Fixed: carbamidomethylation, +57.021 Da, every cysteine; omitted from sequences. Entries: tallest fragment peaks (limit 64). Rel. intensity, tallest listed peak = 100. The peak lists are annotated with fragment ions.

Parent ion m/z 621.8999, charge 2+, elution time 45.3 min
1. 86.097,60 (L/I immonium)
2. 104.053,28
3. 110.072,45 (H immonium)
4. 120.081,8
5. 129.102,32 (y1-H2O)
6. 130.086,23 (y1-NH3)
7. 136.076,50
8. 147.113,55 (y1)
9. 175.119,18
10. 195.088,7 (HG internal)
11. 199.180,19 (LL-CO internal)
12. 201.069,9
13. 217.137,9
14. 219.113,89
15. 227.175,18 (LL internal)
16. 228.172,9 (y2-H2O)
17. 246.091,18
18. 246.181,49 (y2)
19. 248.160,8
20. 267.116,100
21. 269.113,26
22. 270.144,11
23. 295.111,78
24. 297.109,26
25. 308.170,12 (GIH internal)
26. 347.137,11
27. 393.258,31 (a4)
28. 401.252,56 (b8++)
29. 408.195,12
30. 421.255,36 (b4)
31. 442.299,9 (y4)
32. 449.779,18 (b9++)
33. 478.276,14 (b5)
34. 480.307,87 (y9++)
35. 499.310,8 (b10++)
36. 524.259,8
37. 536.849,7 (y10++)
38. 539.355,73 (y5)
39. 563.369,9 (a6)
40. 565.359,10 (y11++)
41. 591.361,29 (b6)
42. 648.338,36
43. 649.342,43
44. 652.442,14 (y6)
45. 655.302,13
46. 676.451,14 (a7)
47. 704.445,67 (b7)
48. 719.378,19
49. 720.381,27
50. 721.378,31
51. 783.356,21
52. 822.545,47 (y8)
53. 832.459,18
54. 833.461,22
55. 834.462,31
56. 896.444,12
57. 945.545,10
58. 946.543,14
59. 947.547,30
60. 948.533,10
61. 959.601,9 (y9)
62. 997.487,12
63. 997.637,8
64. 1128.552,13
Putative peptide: LGIHGLLPPVVK
Confidence: high
Alternatives: nothing close
PTMs: none; Elemental formula: C60H103N15O13; Monoisotopic mass: 1241.7860 Da; Precursor mass error: -0.6 ppm; Bond coverage: 11 of 11; Residues the ladder does not order: none
Further peaks fit a co-eluting peptide: MNTLQMWYR, charge 2, m/z 621.79; its peaks: y1 175.119, b2 246.091, b3 347.137, y3 524.259, y4 655.302, y5 783.356, y6 896.444, y7 997.487

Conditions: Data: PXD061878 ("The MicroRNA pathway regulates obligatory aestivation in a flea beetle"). Material from Psylliodes chrysocephalus was analysed. Experimental condition: material: whole body, adult females (pool of 4). Protease for the digest: trypsin. Instrument: Q Exactive, HCD.